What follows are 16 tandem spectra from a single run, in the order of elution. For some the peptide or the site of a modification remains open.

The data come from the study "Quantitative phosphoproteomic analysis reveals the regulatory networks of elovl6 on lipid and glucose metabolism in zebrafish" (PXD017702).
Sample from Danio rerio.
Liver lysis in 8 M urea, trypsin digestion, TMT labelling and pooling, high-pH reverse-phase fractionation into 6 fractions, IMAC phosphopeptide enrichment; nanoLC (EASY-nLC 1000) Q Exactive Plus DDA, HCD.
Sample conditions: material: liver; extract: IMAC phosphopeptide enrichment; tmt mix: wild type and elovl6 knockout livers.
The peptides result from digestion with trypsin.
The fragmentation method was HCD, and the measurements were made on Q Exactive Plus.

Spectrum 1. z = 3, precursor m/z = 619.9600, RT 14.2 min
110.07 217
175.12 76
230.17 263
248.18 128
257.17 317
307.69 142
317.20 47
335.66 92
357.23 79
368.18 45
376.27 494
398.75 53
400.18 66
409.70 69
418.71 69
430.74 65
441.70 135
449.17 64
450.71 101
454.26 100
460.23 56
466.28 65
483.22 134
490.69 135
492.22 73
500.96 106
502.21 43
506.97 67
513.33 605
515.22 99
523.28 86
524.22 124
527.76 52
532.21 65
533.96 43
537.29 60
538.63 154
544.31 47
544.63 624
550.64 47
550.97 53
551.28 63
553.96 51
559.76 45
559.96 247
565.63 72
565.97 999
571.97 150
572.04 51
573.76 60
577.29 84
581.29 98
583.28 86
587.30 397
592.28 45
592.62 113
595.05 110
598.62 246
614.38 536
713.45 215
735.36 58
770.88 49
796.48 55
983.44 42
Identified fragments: 513.33 y2 | 614.38 y3 | 376.27 y1 | 587.30 precursor-H3PO4+++ | 257.17 y2++ | 230.17 whole tag | 598.62 precursor-CH4SO+++ | 110.07 Imm-H | 713.45 y4 | 307.69 y3++ | 490.69 b6-H2O++ | 524.22 b7-H3PO4++ | 450.71 b6-H3PO4++ | 454.26 b2 | 335.66 b4-H3PO4++ | 523.28 b3-H3PO4 | 357.23 y4++ | 400.18 b5-H3PO4++ | 430.74 y5++ | 449.17 b5++ | 573.76 b8-H3PO4++ | 796.48 y5-CH4SO | 398.75 y5-CH4SO++ | 317.20 b1
Call: [+229.1629]-SHS[+79.9663]M[+15.9949]ETM[+15.9949]VTHK[+229.1629], confident, 98%

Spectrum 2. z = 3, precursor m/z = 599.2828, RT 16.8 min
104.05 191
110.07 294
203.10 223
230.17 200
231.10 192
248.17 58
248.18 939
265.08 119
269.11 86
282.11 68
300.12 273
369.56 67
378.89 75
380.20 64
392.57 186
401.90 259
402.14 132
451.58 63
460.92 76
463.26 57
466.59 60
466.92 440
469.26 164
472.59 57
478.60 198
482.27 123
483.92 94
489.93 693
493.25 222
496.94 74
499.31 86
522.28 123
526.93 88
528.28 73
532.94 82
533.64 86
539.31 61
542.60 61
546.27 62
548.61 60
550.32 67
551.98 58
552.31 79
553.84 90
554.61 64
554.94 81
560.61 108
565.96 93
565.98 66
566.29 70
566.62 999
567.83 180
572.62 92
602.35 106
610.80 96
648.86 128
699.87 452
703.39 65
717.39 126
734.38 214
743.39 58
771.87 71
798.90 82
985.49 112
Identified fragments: 566.62 precursor-H3PO4+++ | 110.07 Imm-H | 493.25 y6++ | 230.17 whole tag | 104.05 Imm-M | 402.14 y3 | 648.86 b8-H3PO4++ | 717.39 b9-H3PO4++ | 265.08 y2 | 985.49 y6 | 380.20 y4++
Call: [+229.1629]-TESPS[+79.9663]PEK[+229.1629]HMD, possible, 40%; [+229.1629]-TES[+79.9663]PSPEK[+229.1629]HMD, possible, 40%; [+229.1629]-T[+79.9663]ESPSPEK[+229.1629]HMD, unlikely, 5%
The site of the modification is ambiguous.

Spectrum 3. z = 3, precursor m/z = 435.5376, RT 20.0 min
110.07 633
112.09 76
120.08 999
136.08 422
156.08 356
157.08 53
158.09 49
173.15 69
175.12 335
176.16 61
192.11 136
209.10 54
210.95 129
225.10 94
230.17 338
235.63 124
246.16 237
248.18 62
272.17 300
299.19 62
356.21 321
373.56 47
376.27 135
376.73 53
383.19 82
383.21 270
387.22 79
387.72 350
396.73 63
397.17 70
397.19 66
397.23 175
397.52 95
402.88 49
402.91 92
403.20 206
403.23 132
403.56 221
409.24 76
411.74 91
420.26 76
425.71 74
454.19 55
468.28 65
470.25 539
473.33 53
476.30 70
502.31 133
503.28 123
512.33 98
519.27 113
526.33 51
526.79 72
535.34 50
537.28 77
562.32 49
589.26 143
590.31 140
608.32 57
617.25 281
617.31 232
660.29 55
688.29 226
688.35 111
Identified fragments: 120.08 Imm-F | 110.07 Imm-H | 470.25 y4 | 136.08 Imm-Y | 230.17 whole tag | 175.12 y1 | 356.21 b2-H3PO4 | 617.25 b3 | 383.21 y3 | 246.16 y2 | 617.31 y5 | 688.29 b4 | 589.26 a3 | 590.31 b4-H3PO4 | 192.11 y3++ | 235.63 y4++ | 519.27 b3-H3PO4 | 688.35 y6 | 225.10 SH internal | 112.09 Imm-R-NH3 | 397.17 b1 | 454.19 b2 | 660.29 a4 | 209.10 HA internal | 158.09 y1-NH3
Call: [+229.1629]-S[+79.9663]GYAFSHAR, confident, 99%

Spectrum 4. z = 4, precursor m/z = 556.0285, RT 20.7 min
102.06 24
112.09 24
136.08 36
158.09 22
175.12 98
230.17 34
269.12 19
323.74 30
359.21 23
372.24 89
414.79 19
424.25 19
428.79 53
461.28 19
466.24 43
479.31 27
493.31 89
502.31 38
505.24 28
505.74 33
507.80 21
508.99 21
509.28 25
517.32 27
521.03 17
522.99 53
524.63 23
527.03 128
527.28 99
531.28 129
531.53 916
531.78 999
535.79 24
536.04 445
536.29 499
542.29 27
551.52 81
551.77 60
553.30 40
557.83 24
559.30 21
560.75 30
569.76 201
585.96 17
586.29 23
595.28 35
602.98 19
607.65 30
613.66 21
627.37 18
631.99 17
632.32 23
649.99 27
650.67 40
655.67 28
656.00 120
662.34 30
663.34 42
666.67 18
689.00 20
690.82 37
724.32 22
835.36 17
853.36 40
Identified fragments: 531.78 precursor-H3PO4++++ M+1 | 531.53 precursor-H3PO4++++ | 569.76 y8++ | 175.12 y1 | 493.31 b5-H3PO4++ | 372.24 b3-H3PO4++ | 551.52 precursor-H2O++++ | 551.77 precursor-NH3++++ | 428.79 b4-H3PO4++ | 466.24 y3 | 853.36 y6 | 690.82 y10++ | 136.08 Imm-Y | 595.28 y4 | 230.17 whole tag | 505.74 y7++ M+1 | 560.75 y8-H2O++ | 505.24 y7++ | 542.29 b5++ | 112.09 Imm-R-NH3 | 557.83 b6-H3PO4++ | 102.06 Imm-E | 586.29 b10+++ M+1 | 724.32 y5 | 158.09 y1-NH3 | 835.36 y6-H2O | 585.96 b10+++
Call: [+229.1629]-S[+79.9663]K[+229.1629]SIEEREEEYQR, possible, 55%; [+229.1629]-SK[+229.1629]S[+79.9663]IEEREEEYQR, possible, 45%
The site of the modification is ambiguous.

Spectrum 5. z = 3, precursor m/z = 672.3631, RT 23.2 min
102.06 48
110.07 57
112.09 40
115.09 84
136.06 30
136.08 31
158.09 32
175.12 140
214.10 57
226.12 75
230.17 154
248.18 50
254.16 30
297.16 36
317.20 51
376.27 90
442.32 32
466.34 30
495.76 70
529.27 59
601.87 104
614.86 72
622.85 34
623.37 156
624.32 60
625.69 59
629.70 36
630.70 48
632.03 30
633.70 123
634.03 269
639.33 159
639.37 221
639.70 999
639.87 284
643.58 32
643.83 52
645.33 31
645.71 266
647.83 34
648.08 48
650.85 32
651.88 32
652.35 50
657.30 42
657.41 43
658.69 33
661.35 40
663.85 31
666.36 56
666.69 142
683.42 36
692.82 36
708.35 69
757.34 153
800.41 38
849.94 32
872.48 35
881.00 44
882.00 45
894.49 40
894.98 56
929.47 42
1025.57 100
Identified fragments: 639.70 precursor-H3PO4+++ | 639.87 y13++ | 639.37 b4-H3PO4 | 230.17 whole tag | 666.69 precursor-NH3+++ | 175.12 y1 | 1025.57 y11 | 495.76 b6++ | 666.36 precursor-H2O+++ | 317.20 b1 | 112.09 Imm-R-NH3 | 800.41 b13++ | 683.42 y7 | 158.09 y1-NH3 | 849.94 y16++
Call: [+229.1629]-SPRS[+79.9663]PRPSSAPLGIAGR, probable, 90%

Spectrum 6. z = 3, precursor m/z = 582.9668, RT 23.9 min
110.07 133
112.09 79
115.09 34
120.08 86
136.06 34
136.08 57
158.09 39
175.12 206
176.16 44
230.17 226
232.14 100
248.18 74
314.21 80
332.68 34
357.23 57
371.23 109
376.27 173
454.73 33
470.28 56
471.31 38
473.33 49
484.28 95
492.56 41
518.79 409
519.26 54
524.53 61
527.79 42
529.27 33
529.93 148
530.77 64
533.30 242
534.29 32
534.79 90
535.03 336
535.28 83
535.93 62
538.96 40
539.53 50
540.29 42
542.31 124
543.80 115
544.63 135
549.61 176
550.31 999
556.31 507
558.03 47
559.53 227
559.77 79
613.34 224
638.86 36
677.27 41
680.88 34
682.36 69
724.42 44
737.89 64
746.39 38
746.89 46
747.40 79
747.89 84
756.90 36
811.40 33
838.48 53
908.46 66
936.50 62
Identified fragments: 550.31 precursor-H3PO4+++ | 518.79 b8-H3PO4++ | 230.17 whole tag | 613.34 y5 | 175.12 y1 | 371.23 b5++ | 484.28 b7++ | 314.21 b4++ | 112.09 Imm-R-NH3 | 682.36 y6-H3PO4 | 908.46 y8-H3PO4 | 737.89 b12-H3PO4++ | 724.42 b5-NH3 | 158.09 y1-NH3 | 471.31 b3 | 680.88 b11-H3PO4++ | 811.40 y7-H3PO4 | 454.73 y8-H3PO4++
Call: [+229.1629]-GALRNPES[+79.9663]PLNNR, confident, 99%

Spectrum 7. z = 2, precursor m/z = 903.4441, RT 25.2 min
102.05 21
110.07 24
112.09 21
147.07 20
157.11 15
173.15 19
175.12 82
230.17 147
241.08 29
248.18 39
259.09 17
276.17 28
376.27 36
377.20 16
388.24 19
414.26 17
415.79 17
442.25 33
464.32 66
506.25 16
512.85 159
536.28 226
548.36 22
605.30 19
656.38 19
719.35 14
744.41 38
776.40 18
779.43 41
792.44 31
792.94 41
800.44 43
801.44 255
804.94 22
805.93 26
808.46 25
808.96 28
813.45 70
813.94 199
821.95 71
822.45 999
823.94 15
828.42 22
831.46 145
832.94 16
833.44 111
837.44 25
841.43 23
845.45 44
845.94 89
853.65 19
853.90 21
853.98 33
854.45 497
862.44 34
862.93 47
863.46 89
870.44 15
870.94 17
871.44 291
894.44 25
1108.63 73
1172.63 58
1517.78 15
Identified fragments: 854.45 precursor-H3PO4++ | 871.44 precursor-CH4SO++ | 536.28 y4 | 230.17 whole tag | 175.12 y1 | 1172.63 b8-H3PO4 | 442.25 b2-CH4SO | 276.17 y2 | 894.44 precursor-H2O++ | 112.09 Imm-R-NH3 | 102.05 Imm-E | 656.38 b4-CH4SO | 605.30 y5-H3PO4 | 506.25 b2 | 377.20 b1 | 157.11 y1-H2O | 719.35 y6-H3PO4
Call: [+229.1629]-M[+15.9949]EITIRNS[+79.9663]PYTR, confident, 99%

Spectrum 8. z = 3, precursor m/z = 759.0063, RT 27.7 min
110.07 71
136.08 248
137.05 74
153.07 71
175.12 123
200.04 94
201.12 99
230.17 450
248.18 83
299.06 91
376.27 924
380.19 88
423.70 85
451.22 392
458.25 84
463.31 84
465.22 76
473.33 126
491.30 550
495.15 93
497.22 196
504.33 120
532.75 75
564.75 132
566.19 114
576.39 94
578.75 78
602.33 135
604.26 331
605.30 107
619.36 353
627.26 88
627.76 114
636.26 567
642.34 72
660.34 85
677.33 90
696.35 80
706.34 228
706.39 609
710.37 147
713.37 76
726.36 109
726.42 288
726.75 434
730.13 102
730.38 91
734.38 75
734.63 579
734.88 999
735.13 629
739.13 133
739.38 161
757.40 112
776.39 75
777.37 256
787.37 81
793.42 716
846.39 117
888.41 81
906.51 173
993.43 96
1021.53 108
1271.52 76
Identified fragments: 376.27 y1 | 793.42 y5 | 706.39 y4 | 491.30 y2 | 230.17 whole tag | 619.36 y3 | 777.37 b5 | 136.08 Imm-Y | 706.34 b4 | 906.51 y6 | 602.33 y3-NH3 | 846.39 b6-H3PO4 | 1021.53 y7 | 993.43 b7-H3PO4 | 458.25 b2 | 713.37 b5-CH4SO | 1271.52 b9-H3PO4 | 776.39 y5-NH3 | 642.34 b4-CH4SO
Call: [+229.1629]-NNM[+15.9949]TAS[+79.9663]M[+15.9949]YDLSSQDK[+229.1629], confident, 99%

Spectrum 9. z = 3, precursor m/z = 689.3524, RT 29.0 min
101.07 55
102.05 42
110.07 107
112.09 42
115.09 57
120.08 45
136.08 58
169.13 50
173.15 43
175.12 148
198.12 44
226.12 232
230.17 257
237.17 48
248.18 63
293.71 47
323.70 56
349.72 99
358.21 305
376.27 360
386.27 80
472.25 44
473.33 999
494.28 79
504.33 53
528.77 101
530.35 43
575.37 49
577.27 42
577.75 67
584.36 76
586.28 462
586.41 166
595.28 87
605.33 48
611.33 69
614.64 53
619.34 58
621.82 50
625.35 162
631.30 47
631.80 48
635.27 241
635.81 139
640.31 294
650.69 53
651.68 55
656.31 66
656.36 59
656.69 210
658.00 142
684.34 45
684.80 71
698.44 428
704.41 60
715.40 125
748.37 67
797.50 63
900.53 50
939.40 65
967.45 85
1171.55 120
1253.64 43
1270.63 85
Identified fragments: 473.33 y2 | 586.28 b8-H3PO4++ | 698.44 y4 | 376.27 y1 | 358.21 b4-H3PO4++ | 230.17 whole tag | 635.27 b8++ | 226.12 PQ internal | 656.69 precursor-H3PO4+++ | 635.81 b9-H3PO4++ | 715.40 b4-H3PO4 | 1171.55 b8-H3PO4 | 528.77 b7-H3PO4++ | 349.72 y4++ | 1270.63 b9-H3PO4 | 386.27 b1 | 584.36 y3-NH3 | 684.80 b9++ | 577.75 b7++ | 748.37 b11-H3PO4++ | 797.50 y5 | 136.08 Imm-Y | 323.70 b3++ | 101.07 Imm-Q | 237.17 y2++ | 684.34 b10-H3PO4++ | 198.12 PQ-CO internal | 1253.64 y9 | 102.05 Imm-E | 112.09 Imm-R-NH3
Call: [+229.1629]-RPYS[+79.9663]PEDDVPQPK[+229.1629], confident, 99%

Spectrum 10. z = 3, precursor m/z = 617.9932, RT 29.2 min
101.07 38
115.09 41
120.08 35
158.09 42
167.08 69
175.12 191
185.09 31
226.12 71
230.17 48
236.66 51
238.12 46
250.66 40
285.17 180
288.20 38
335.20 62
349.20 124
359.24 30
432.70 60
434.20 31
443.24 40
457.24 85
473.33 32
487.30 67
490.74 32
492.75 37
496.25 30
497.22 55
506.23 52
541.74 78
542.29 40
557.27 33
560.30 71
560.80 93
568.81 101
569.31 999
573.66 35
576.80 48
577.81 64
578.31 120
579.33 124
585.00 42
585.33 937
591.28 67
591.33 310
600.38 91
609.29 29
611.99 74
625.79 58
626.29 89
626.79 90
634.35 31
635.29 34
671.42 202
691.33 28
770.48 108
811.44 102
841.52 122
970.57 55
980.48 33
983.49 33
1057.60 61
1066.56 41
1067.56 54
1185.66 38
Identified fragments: 585.33 precursor-H3PO4+++ | 671.42 y6 | 175.12 y1 | 285.17 b3-H3PO4++ | 349.20 b4-H3PO4++ | 841.52 y8 | 770.48 y7 | 600.38 y5 | 626.79 b9++ | 457.24 b6-H3PO4++ | 541.74 b7++ | 611.99 precursor-H2O+++ | 487.30 y4 | 591.28 b8++ | 577.81 b9-H3PO4++ | 1057.60 y10 | 432.70 b5-H2O++ | 497.22 b6-H2O++ | 970.57 y9 | 506.23 b6++ | 230.17 whole tag | 158.09 y1-NH3 | 542.29 b8-H3PO4++ | 250.66 b2++ | 1185.66 y11 | 288.20 y2 | 101.07 Imm-Q | 492.75 b7-H3PO4++ | 634.35 b10-H3PO4++ | 359.24 y3
Call: [+229.1629]-RNS[+79.9663]QSEAVALQAIR, confident, 99%

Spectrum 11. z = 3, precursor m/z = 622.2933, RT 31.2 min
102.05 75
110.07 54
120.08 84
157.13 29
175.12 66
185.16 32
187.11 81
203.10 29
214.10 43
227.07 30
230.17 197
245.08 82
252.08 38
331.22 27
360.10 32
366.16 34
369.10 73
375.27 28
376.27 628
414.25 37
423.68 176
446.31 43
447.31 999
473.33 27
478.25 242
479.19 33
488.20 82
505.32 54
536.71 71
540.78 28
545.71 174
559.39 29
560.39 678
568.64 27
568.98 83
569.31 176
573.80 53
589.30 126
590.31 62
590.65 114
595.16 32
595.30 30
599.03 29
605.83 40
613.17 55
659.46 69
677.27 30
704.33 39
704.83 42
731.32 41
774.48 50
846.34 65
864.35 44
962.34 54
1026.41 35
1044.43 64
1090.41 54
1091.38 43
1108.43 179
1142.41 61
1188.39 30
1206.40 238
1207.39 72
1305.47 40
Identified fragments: 447.31 y2 | 560.39 y3 | 376.27 y1 | 478.25 b2 | 1206.40 b8 | 230.17 whole tag | 1108.43 b8-H3PO4 | 245.08 DE internal | 102.05 Imm-E | 659.46 y4 | 1142.41 b8-CH4SO | 962.34 b6 | 774.48 y5 | 864.35 b6-H3PO4 | 1091.38 b7 | 1305.47 b9 | 414.25 b2-CH4SO | 360.10 DDE internal | 227.07 DE-H2O internal | 1188.39 b8-H2O | 331.22 b1
Call: [+229.1629]-TM[+15.9949]SS[+79.9663]DDEDVLAK[+229.1629], possible, 55%; [+229.1629]-TM[+15.9949]S[+79.9663]SDDEDVLAK[+229.1629], possible, 45%
The site of the modification is ambiguous.

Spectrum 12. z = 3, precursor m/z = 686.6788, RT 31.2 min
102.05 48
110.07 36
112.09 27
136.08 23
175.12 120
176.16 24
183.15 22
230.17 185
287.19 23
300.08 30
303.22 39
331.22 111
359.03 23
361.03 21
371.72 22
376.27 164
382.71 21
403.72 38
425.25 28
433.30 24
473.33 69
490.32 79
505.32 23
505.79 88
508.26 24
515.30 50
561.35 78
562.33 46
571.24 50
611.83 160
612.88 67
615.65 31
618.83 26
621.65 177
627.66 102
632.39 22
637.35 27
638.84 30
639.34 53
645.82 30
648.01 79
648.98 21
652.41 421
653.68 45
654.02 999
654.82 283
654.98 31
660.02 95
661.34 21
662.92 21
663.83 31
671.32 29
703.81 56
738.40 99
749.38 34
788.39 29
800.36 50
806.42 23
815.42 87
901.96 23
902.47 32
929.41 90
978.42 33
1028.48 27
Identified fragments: 654.02 precursor-H3PO4+++ | 652.41 y6 | 654.82 b11-H3PO4++ | 230.17 whole tag | 611.83 y11++ | 175.12 y1 | 331.22 b1 | 738.40 b6-H3PO4 | 505.79 y9++ | 815.42 y16-H3PO4++ | 703.81 b11++ | 571.24 PDRSD internal | 515.30 b3 | 800.36 b13-NH3++ | 303.22 a1 | 788.39 b14-H3PO4++ | 425.25 y4-NH3 | 112.09 Imm-R-NH3
Call: [+229.1629]-TPSPGS[+79.9663]PDRSDPLGPIR, probable, 90%

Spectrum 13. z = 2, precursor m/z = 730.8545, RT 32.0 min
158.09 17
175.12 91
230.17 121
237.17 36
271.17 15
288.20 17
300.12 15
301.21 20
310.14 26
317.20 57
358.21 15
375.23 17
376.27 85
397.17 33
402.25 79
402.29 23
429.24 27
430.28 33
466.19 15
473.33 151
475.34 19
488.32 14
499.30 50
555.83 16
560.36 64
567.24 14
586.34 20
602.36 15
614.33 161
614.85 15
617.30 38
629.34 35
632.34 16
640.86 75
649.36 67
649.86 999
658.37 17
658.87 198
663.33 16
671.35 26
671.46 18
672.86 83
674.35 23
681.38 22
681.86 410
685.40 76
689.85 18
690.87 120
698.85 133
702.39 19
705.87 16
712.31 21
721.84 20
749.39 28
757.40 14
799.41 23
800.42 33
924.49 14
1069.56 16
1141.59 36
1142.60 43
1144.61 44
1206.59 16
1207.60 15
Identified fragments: 681.86 precursor-H3PO4++ | 614.33 b4-H3PO4 | 698.85 precursor-CH4SO++ | 230.17 whole tag | 175.12 y1 | 685.40 y6-CH4SO | 317.20 b1 | 499.30 b3-H3PO4 | 800.42 y7-CH4SO | 430.28 b2 | 749.39 y6 | 402.29 a2 | 712.31 b4 | 721.84 precursor-H2O++ | 288.20 y2 | 158.09 y1-NH3 | 375.23 y3 | 602.36 y5 | 358.21 y3-NH3 | 271.17 y2-NH3 | 488.32 y4
Call: [+229.1629]-SIS[+79.9663]DM[+15.9949]NLSLR, confident, 99%

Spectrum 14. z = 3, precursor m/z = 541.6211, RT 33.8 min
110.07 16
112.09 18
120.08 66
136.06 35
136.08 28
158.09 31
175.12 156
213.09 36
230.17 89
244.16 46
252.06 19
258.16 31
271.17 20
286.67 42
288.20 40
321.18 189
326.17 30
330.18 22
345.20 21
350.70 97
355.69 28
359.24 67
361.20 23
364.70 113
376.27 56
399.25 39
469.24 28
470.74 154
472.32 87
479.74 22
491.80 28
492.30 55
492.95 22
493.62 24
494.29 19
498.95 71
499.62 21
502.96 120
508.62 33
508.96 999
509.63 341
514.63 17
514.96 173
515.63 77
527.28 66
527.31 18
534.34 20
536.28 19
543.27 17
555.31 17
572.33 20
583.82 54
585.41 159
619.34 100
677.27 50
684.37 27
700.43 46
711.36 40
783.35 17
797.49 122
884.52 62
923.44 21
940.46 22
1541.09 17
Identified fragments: 508.96 precursor-H3PO4+++ | 321.18 b4-H3PO4++ | 585.41 y5 | 175.12 y1 | 470.74 b7-H3PO4++ | 797.49 y7 | 364.70 b5-H3PO4++ | 619.34 b10-H3PO4++ | 230.17 whole tag | 472.32 y4 | 359.24 y3 | 527.28 b8-H3PO4++ | 884.52 y8 | 583.82 b9-H3PO4++ | 700.43 y6 | 286.67 b3++ | 288.20 y2 | 399.25 y7++ | 213.09 PD internal | 158.09 y1-NH3 | 258.16 b2++ | 326.17 PDL internal | 940.46 b7-H3PO4 | 271.17 y2-NH3 | 572.33 b3 | 112.09 Imm-R-NH3 | 555.31 b3-NH3
Call: [+229.1629]-REGS[+79.9663]SPDLLALR, probable, 90%; [+229.1629]-REGSS[+79.9663]PDLLALR, unlikely, 5%
The site of the modification is ambiguous.

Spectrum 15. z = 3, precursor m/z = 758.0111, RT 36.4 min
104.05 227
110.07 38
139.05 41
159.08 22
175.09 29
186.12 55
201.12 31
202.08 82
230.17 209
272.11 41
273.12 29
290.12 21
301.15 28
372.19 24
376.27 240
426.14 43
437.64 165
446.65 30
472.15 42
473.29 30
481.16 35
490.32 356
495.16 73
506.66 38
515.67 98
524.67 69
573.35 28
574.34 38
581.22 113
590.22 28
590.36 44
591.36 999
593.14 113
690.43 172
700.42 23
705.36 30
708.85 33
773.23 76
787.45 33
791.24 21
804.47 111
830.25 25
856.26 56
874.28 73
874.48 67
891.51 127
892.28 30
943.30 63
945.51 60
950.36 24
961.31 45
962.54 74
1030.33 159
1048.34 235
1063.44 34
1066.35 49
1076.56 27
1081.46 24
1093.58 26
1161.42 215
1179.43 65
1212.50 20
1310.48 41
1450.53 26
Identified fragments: 591.36 y3 | 490.32 y2 | 376.27 y1 | 1048.34 b9-H2O | 104.05 Imm-M | 1161.42 b10-H2O | 230.17 whole tag | 690.43 y4 | 437.64 b7-H2O++ | 891.51 y6 | 581.22 b10-H2O++ | 593.14 b4 | 804.47 y5 | 202.08 SN internal | 773.23 b6-H2O | 962.54 y7 | 495.16 b4-H3PO4 | 874.28 b7-H2O | 524.67 b9-H2O++ | 874.48 y6-NH3 | 1179.43 b10 | 945.51 y7-NH3 | 1066.35 b9 | 961.31 b8-H2O | 426.14 b3 | 1310.48 b11 | 272.11 MAS-H2O internal | 110.07 Imm-H | 574.34 y3-NH3 | 481.16 b8-H2O++ | 787.45 y5-NH3 | 201.12 SL internal | 446.65 b7++ | 473.29 y2-NH3 | 892.28 b7 | 273.12 ASN internal | 301.15 SNV internal | 590.22 b10++ | 573.35 y3-H2O | 1076.56 y8-NH3 | 1450.53 b13-H2O | 1093.58 y8 | 372.19 ASNV internal | 1081.46 b10-H3PO4 | 159.08 AS internal | 791.24 b6 | 290.12 MAS internal | 1212.50 b11-H3PO4
Call: [+42.0106]-MDHS[+79.9663]PTTSSLMASNVTNK[+229.1629], confident, 99%

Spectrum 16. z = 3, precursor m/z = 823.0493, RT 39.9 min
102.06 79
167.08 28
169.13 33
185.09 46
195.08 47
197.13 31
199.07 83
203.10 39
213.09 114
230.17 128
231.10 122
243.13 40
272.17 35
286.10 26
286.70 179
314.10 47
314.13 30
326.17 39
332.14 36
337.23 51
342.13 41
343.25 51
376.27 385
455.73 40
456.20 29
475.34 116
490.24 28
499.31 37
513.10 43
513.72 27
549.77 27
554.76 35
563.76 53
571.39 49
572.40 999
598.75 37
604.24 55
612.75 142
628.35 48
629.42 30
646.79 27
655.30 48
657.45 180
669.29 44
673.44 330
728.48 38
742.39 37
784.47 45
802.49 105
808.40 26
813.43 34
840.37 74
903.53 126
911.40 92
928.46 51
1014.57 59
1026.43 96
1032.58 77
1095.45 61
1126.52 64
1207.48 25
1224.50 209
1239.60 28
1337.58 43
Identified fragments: 572.40 y3 | 376.27 y1 | 673.44 y4 | 1224.50 b9-H3PO4 | 286.70 y3++ | 230.17 whole tag | 903.53 y6 | 231.10 ET internal | 475.34 y2 | 213.09 ET-H2O internal | 802.49 y5 | 1026.43 b7 | 911.40 b6 | 102.06 Imm-E | 1032.58 y7 | 840.37 b5 | 1095.45 b8-H3PO4 | 1014.57 y7-H2O | 343.25 b1 | 337.23 y4++ | 928.46 b7-H3PO4 | 628.35 b4-H3PO4 | 784.47 y5-H2O | 1337.58 b10-H3PO4 | 243.13 EI internal | 203.10 ET-CO internal | 742.39 b5-H3PO4 | 499.31 b3-H3PO4 | 332.14 TET internal | 813.43 b6-H3PO4 | 169.13 PV-CO internal | 197.13 PV internal | 314.13 TET-H2O internal
Call: [+229.1629]-LSS[+79.9663]ENADS[+79.9663]EIETETPVK[+229.1629], possible, 60%; [+229.1629]-LS[+79.9663]SENADS[+79.9663]EIETETPVK[+229.1629], possible, 40%
The site of the modification is ambiguous.